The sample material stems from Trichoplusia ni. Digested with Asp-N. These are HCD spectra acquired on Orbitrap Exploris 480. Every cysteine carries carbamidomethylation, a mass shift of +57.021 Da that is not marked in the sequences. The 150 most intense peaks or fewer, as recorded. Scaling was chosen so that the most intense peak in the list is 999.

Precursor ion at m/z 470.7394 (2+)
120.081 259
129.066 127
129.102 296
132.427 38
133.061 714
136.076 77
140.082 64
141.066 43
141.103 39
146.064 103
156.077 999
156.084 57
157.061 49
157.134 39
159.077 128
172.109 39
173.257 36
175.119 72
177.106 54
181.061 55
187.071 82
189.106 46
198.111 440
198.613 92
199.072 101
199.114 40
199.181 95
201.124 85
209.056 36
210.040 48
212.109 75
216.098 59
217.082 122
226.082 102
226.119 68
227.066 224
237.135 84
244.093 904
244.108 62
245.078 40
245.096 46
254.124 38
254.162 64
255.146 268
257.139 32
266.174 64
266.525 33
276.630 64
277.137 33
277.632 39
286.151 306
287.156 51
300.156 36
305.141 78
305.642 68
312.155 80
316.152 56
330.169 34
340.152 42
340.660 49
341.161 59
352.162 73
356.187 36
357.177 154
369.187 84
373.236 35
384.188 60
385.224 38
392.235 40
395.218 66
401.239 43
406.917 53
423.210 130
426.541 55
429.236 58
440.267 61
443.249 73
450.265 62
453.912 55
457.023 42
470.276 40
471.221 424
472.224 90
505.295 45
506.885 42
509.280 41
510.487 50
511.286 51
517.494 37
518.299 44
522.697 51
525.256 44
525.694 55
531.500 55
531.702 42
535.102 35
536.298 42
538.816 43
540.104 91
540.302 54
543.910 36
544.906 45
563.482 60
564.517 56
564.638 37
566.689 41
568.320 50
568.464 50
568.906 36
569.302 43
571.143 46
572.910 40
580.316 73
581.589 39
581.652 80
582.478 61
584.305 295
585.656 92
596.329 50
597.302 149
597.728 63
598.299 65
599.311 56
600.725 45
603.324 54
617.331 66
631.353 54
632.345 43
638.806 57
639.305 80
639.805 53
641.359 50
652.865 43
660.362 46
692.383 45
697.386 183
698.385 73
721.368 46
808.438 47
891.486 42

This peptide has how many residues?
The peptide has 8 residues.

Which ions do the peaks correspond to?
156.077 y(1)+, 216.098 a(2)+, 226.082 b(2)-H2O+, 227.066 b(2)-NH3+, 237.135 y(2)-H2O+, 244.093 b(2)+, 245.096 b(2)+ isotope, 255.146 y(2)+, 312.155 internal-ISE-H2O, 316.152 internal-SEV, 330.169 internal-ISE, 340.152 b(3)-NH3+, 357.177 b(3)+, 384.188 y(3)+, 429.236 internal-ISEV, 443.249 internal-LISE, 584.305 y(5)+, 697.386 y(6)+, 698.385 y(6)+ isotope

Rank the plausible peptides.
DQLISEVH, near certain

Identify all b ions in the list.
b2 and b3.

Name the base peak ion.
The peak at m/z 156.077 belongs to y(1)+, i.e. the last residue (H), charge 1+.